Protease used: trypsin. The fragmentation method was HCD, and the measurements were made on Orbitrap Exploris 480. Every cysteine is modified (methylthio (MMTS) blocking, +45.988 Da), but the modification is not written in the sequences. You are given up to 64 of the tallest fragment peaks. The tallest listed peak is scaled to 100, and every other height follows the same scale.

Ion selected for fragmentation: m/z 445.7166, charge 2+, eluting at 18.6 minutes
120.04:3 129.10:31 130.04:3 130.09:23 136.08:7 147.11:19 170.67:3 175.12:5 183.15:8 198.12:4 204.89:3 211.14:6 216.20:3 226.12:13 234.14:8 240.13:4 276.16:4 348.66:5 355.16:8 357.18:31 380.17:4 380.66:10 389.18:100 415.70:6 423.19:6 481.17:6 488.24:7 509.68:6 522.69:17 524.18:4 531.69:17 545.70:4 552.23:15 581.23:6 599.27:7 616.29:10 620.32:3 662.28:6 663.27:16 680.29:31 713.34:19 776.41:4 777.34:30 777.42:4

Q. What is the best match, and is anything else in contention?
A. LPQEM[+15.9949]EK (0.99)

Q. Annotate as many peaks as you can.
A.
y1	147.11
y2	276.16
y3	423.19
y4	552.23
y5	680.29
y6	777.34
y6^2	389.18
b2	211.14
y1-18	129.10
y1-17	130.09
y4-64	488.24
y5-64	616.29
y5-18	662.28
y5-17	663.27
y6-64	713.34
y6-64^2	357.18
y6-18^2	380.17
y6-17^2	380.66
a2	183.15
int. PQ-28	198.12
int. PQ	226.12
int. PQE	355.16

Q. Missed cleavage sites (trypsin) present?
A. Zero missed sites.

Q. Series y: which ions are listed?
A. y1, y2, y3, y4, y5 and y6.